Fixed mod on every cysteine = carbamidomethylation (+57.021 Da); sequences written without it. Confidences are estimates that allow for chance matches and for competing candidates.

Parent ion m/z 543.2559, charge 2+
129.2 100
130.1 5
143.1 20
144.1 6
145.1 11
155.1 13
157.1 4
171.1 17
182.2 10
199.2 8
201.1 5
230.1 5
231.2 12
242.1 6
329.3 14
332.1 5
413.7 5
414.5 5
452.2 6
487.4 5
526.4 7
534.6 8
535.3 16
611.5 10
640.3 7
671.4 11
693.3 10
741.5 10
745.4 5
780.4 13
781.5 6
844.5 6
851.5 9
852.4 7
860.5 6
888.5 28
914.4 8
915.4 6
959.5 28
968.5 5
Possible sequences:
* GLASGTM(+15.99)YNR	99%
Modified residues: oxidation on M7; Calculated monoisotopic mass: 1084.4971 Da; Precursor error: +0.1 ppm; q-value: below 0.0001; Protein's organism: Mycolicibacterium smegmatis; Neutral mass: 1084.497 Da; Order not fixed by the main ion series: G1-L2, G5-T6, Y8-R10
Fragment annotation: 143.1 -> a(2), 171.1 -> b(2), 329.3 -> b(4), 452.2 -> y(3), 242.1 -> b(3), 844.5 -> y(7), 487.4 -> b(6), 157.1 -> y(1)-H2O

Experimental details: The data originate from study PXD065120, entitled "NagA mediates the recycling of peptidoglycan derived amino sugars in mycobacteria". This sample is of Mycolicibacterium smegmatis origin. The sample: material: whole cells; medium: Middlebrook 7H9; time: mid-exponential phase (OD600 0.8); genotype: nagA deletion mutant. Enzyme: trypsin. Recorded on Orbitrap Fusion. Expect fragment mass errors of up to 0.5 m/z.